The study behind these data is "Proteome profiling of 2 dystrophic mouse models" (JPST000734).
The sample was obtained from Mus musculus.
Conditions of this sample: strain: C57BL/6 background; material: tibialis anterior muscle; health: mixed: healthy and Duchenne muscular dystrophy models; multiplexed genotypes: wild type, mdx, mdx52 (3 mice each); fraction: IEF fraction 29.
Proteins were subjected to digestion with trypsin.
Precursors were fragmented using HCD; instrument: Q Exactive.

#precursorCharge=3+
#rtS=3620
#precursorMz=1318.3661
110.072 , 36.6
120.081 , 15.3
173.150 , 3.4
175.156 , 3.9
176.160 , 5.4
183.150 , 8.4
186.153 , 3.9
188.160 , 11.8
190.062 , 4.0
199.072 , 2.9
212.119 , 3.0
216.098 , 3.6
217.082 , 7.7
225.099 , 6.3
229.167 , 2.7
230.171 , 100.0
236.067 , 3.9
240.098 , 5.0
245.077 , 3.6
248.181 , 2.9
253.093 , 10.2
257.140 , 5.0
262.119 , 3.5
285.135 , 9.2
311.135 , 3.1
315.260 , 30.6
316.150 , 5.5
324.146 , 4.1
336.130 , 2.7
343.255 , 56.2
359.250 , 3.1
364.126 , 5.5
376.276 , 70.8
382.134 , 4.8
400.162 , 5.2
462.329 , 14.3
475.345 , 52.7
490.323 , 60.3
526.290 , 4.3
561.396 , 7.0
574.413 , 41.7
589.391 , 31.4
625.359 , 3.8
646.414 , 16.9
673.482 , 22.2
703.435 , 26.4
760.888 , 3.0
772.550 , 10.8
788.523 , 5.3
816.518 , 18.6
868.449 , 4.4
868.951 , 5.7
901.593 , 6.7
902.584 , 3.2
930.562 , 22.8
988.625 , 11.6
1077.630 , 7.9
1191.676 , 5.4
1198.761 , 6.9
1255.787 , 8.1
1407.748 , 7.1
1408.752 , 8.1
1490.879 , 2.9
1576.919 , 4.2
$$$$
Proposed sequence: [TMT6plex]-LFVGGLNFNTDEQALEDHFSSFGPISEVVVVK[TMT6plex] (0.99)
Modified residues: a TMT 6/10/11-plex tag on the N-terminus and a TMT 6/10/11-plex tag on K32; Precursor mass error: +2.5 ppm; Explained intensity: 90%; Organism: Mus musculus; Precursor neutral mass: 3952.076 Da; Order not fixed by the main ion series: T10-D11, E12-F19, S20-F22, P24-I25
Fragment assignments: 110.072 -> H immonium, 120.081 -> F immonium, 199.072 -> internal TD-H2O, 216.098 -> internal NT, 217.082 -> internal TD, 225.099 -> internal DH-CO, 230.171 -> whole tag, 245.077 -> internal DE, 253.093 -> internal DH, 257.140 -> internal HF-CO, 262.119 -> internal NF, 285.135 -> internal HF, 315.260 -> a1, 316.150 -> internal SEV, 343.255 -> b1, 359.250 -> y1-NH3, 364.126 -> internal EDH-H2O, 376.276 -> y1, 382.134 -> internal EDH, 400.162 -> internal DHF, 462.329 -> a2, 475.345 -> y2, 490.323 -> b2, 526.290 -> internal PISEV, 561.396 -> a3, 574.413 -> y3, 589.391 -> b3, 625.359 -> internal PISEVV, 646.414 -> b4, 673.482 -> y4, 703.435 -> b5, 772.550 -> y5, 788.523 -> a6, 816.518 -> b6, 901.593 -> y6, 930.562 -> b7, 988.625 -> y7, 1077.630 -> b8, 1191.676 -> b9, 1198.761 -> y9, 1255.787 -> y10, 1407.748 -> b11, 1408.752 -> b11 13C, 1576.919 -> y13